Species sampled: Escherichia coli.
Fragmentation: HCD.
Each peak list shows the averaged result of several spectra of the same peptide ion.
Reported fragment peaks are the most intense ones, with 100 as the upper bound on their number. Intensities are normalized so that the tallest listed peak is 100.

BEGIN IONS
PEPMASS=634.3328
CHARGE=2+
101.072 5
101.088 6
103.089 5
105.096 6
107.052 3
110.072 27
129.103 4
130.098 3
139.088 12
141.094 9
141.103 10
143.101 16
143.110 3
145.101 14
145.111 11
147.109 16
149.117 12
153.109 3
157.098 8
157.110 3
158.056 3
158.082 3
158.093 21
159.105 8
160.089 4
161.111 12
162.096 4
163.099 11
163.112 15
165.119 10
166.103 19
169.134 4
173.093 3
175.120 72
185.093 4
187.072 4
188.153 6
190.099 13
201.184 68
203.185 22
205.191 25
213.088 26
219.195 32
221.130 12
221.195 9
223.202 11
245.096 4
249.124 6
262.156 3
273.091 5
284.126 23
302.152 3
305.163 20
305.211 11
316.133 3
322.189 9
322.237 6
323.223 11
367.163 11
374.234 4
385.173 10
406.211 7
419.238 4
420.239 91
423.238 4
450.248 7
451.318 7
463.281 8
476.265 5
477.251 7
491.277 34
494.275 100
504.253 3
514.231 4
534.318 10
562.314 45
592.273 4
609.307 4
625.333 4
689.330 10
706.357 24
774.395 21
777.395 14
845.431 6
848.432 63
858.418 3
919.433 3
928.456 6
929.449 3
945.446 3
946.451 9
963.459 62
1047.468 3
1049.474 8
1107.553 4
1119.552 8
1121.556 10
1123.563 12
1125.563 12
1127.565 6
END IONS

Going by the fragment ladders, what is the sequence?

Precursor m/z 634.3328, charge 2+, neutral mass 1266.651 Da.

For the y series, read from the C-terminus and start from water plus a proton (19.018):
y1 175.120: +156.102 = R
y2 322.189: +147.069 = F
y3 423.238: +101.049 = T
y4 494.275: +71.037 = A
y5 609.307: +115.032 = D
y6 706.357: +97.050 = P
y7 777.395: +71.038 = A
y8 848.432: +71.037 = A
Subtract the last y ion from the whole peptide (MH+): 419.23 = D with the terminal +304.21

Start at 1.007 (a proton) and follow the b series from the N-terminus:
b1 420.239: +419.232 = D with the terminal +304.21
b2 491.277: +71.038 = A
b3 562.314: +71.037 = A
b5 774.395: +212.081 = possibly D + P (order not shown)
b6 845.431: +71.036 = A
End of the b ladder to MH+ - H2O: 404.22 = a stretch that the mass alone does not identify

Record: peptide [iTRAQ8plex]-DAAPDATFR, matched; mass 1266.651 Da, calculated.

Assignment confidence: 99%
Ion assignments: 145.10 (int. AT-CO), 157.11 (y1-H2O), 158.09 (y1-NH3), 173.09 (int. AT), 175.12 (y1), 185.09 (int. PD-CO), 187.07 (int. DA), 213.09 (int. PD), 221.13 (int. TF-CO), 249.12 (int. TF), 284.13 (int. APD), 305.16 (y5 2+), 305.21 (whole tag), 322.19 (y2), 385.17 (int. PDAT), 406.21 (y3-NH3), 420.24 (b1), 423.24 (y3), 463.28 (a2), 476.27 (y4-H2O), 477.25 (y4-NH3), 491.28 (b2), 494.28 (y4), 534.32 (a3), 562.31 (b3), 592.27 (y5-NH3), 609.31 (y5), 625.33 (prec-H2O 2+), 689.33 (y6-NH3), 706.36 (y6), 774.40 (b5), 777.40 (y7), 845.43 (b6), 848.43 (y8), 928.46 (b7-H2O), 929.45 (b7-H2O isotope)